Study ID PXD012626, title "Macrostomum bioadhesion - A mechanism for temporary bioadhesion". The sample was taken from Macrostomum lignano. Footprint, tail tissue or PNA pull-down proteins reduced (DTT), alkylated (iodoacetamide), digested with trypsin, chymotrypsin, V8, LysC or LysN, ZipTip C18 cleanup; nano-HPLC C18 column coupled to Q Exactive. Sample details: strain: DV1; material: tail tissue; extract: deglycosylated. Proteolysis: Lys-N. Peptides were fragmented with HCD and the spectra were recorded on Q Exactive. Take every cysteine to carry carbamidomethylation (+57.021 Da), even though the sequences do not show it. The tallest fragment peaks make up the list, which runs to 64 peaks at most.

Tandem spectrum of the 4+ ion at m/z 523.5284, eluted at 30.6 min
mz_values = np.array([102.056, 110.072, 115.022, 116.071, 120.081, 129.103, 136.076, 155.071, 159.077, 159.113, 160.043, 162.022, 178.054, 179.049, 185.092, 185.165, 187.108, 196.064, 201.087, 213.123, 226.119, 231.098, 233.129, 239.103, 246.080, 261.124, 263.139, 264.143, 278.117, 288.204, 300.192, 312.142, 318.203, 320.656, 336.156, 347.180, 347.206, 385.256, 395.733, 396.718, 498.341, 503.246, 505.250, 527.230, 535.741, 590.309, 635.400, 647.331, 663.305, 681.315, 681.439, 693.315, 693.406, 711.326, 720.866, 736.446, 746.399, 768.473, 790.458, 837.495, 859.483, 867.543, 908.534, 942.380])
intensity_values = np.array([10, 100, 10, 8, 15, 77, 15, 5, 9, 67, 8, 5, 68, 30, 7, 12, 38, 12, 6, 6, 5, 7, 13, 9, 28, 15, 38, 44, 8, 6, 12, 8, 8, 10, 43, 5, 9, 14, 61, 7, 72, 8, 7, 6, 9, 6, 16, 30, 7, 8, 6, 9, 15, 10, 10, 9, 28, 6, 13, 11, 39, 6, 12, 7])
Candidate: KSATDHAETELATTHPIRL
Probability: 99%
Modifications: none; Formula: C89H147N27O31; Calculated monoisotopic mass: 2090.0756 Da; Bonds covered: 9 of 18; Neutral mass: 2090.084 Da; Peptide ends: one end was not made by the enzyme; Order not fixed by the main ion series: K1-D5, A7-E10, P16-I17, R18-L19
Peak identities: {"imm(E)": 102.06, "imm(H)": 110.07, "y2": 288.20, "b6-NH3++": 312.14, "y5++": 318.20, "b6++": 320.66, "y4": 498.34, "b5": 503.25, "b10-NH3++": 527.23, "b10++": 535.74, "y5": 635.40, "y6": 736.45, "y7": 837.50, "y8": 908.53}